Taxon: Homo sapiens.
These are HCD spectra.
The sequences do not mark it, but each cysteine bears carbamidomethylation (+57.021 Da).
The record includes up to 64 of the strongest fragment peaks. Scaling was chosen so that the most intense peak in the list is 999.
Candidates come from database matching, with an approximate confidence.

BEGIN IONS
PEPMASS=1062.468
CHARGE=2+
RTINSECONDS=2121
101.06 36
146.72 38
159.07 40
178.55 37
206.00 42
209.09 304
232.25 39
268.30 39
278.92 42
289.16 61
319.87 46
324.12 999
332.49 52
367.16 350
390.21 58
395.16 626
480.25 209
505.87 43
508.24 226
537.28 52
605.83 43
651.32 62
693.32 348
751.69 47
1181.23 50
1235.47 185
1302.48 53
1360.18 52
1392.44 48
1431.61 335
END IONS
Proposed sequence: [Gln->pyro-Glu]-QPDAINAPVTCCYNFTNR
Confidence: 99%
Could also be: none found
Mods: cyclisation to pyroglutamate on the N-terminus | Molecular formula: C90H134N26O30S2 | Calculated monoisotopic mass: 2122.9201 Da | Bonds covered: 9 of 17 | Neutral mass: 2122.921 Da | Order not fixed by the main ion series: Q1-P2, N6-A7, P8-Y13, N17-R18
Fragment ions:
b3+ 324.12
b4+ 395.16
a4+ 367.16
b7+ 693.32
y11+ 1431.61
b2+ 209.09
b5+ 508.24
a5+ 480.25
y5+ 651.32
y2+ 289.16
y3+ 390.21
y4+ 537.28